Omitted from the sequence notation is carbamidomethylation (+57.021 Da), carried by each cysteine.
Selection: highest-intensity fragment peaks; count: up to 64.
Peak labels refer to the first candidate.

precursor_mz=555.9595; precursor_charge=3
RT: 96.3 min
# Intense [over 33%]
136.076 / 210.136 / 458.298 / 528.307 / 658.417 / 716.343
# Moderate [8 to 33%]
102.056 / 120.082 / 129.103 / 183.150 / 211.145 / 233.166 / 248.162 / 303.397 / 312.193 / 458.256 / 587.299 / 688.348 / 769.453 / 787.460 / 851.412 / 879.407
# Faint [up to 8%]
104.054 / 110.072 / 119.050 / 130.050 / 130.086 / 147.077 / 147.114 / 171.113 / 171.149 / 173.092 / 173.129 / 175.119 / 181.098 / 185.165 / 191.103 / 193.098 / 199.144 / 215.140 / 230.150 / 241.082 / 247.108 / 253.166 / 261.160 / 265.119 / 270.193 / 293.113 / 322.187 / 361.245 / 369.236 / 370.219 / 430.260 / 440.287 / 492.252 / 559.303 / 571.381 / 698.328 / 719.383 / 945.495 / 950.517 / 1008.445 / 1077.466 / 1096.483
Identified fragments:
Imm-E 102.056
Imm-M 104.054
y_1-H2O 129.103
y_1-NH3 130.086
Imm-Y 136.076
y_1 147.114
int(LP-CO) 183.150
int(LP) 211.145
int(LT) 215.140
y_2-H2O 230.150
y_2 248.162
b_2-NH3 253.166
int(EY-CO) 265.119
b_2 270.193
int(EY) 293.113
int(PLT) 312.193
y_3 361.245
a_4 430.260
y_4-H2O 440.287
b_4 458.256
y_4 458.298
a_5 559.303
y_5 571.381
b_5 587.299
y_6 658.417
a_6 688.348
b_6-H2O 698.328
b_6 716.343
y_7-H2O 769.453
y_7 787.460
a_7 851.412
b_7 879.407
y_8 950.517
b_8 1008.445
b_9-H2O 1077.466
Top candidate: LRGMEEYESLPLTK
Conf.: very high
Other candidates: none
Formula: C73H120N18O24S
Calculated mass: 1664.8444 Da
Precursor error: +7.4 ppm
Intensity explained: 69%
Backbone bonds with an ion: 11 of 13
Stretches of unproven order: L1-R2, G3-M4

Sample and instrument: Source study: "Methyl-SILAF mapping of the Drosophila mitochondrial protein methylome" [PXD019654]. In terms of species, the sample is from Drosophila melanogaster. Proteins were subjected to digestion with trypsin. Fragmented by HCD.